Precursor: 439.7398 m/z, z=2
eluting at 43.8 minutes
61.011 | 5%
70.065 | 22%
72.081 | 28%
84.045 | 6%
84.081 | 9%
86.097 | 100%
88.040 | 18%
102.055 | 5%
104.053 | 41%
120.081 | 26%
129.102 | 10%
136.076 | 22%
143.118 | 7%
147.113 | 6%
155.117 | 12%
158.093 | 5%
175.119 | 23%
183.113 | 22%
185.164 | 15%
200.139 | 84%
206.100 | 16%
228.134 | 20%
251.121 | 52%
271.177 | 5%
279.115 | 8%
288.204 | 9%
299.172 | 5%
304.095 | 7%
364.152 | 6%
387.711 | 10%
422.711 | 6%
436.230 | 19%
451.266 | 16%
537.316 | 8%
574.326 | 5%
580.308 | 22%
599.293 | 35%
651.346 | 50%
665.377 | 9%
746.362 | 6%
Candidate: NLAEYLR
Estimated probability: 70%
Other possibilities: NIAEYLR (prob. 25%)
Mass alone cannot separate the I and L versions.
Interpreted peaks under the best match: 175.119 is y1, 288.204 is y2, 451.266 is y3, 580.308 is y4, 651.346 is y5, 228.134 is b2, 299.172 is b3, 158.093 is y1-NH3, 200.139 is a2, 271.177 is a3, 364.152 is internal AEY, 84.045 is imm(E-H2O), 86.097 is imm(L/I), 102.055 is imm(E), 136.076 is imm(Y)

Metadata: The sample derives from Maribacter sp. MAR_2009_72. Experimental condition: strain: MAR_2009_72 (DSM 29384); material: cells; medium: HaHa_100V with 0.3 g/L casamino acids; treatment: galactose; dose: 2 g/L; time: harvest at OD600 0.25. Digestion enzyme: trypsin. Run on Q Exactive HF, fragmented with HCD.